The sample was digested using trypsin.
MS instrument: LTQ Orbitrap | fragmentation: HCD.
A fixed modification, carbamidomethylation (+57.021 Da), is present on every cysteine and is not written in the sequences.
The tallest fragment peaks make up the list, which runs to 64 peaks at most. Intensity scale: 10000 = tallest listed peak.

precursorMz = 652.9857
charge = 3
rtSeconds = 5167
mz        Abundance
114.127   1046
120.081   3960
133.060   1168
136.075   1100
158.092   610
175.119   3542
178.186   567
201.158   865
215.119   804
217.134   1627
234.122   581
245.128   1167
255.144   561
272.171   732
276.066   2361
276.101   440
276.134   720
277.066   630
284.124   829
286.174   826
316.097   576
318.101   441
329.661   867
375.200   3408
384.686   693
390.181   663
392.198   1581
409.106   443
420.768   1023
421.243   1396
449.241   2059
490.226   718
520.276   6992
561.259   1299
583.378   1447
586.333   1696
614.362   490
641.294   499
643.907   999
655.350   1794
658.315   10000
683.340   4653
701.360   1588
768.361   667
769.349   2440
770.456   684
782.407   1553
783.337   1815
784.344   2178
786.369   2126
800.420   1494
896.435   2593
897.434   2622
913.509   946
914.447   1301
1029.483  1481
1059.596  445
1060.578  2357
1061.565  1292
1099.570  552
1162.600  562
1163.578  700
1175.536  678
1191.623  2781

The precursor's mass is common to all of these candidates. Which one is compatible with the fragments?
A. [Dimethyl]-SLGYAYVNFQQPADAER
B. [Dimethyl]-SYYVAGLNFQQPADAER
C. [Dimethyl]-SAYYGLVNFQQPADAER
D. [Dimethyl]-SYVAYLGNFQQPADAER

Answer: A

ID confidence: highly likely
Ions assigned:
120.081	immonium F
136.075	immonium Y
158.092	y1-NH3
175.119	y1
201.158	a2
276.134	int(FQ)
284.124	int(PAD)
286.174	b3
329.661	y6²⁺
375.200	y3
384.686	y7-H2O²⁺
421.243	a4
449.241	b4
490.226	y4
520.276	b5
561.259	y5
641.294	y6-NH3
658.315	y6
683.340	b6
768.361	y7-H2O
769.349	y7-NH3
782.407	b7
786.369	y7
896.435	b8
897.434	b8 M+1
914.447	y8
1175.536	y10